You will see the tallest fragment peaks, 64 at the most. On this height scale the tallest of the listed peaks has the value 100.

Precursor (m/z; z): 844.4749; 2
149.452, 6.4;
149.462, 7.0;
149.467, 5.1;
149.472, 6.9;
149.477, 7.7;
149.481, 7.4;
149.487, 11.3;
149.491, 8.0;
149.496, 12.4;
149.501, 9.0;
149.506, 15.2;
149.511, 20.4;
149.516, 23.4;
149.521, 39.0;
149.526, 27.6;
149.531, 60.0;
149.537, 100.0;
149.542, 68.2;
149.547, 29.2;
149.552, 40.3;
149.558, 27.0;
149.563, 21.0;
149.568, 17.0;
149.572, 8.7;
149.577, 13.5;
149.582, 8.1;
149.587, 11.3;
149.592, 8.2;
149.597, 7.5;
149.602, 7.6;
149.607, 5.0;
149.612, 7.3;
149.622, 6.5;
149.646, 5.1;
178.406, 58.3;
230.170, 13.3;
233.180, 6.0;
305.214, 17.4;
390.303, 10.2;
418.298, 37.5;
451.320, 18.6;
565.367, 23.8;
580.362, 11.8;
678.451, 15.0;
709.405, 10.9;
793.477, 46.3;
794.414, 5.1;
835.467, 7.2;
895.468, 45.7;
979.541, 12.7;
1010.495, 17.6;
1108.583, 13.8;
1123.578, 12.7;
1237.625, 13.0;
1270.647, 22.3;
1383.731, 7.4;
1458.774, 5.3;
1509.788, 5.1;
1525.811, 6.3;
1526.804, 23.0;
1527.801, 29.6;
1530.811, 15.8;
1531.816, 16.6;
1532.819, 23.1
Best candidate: [+304.2071]-LFLDGEEEK[+304.2071]
Confidence: high, 99%
Alternative assignments: n/a
Chemical formula: C64[13C]14H124N12[15N]4O24; Theoretical neutral mass: 1686.9325 Da; Error: +1.6 ppm; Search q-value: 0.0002; Protein match: L-aminoadipate-semialdehyde dehydrogenase-phosphopantetheinyl transferase (AASDHPPT, Q9NRN7); Position in protein: 218-226; Protein's organism: Homo sapiens; Observed mass: 1686.935 Da; Residues the ladder does not order: G5-E6
Matched peaks: y1 451.320 | y2 580.362 | y3 709.405 | y5 895.468 | y6 1010.495 | y7 1123.578 | y8 1270.647 | b1 418.298 | b2 565.367 | b3 678.451 | b4 793.477 | b6 979.541 | b7 1108.583 | b8 1237.625 | a1 390.303 | p-H2O++ 835.467 | tag ion 305.214

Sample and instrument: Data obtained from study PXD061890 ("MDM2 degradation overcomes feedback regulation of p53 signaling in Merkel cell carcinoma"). Species of origin: Homo sapiens. Peptides were produced with trypsin as the protease. MS instrument: Orbitrap Fusion Lumos | fragmentation: HCD.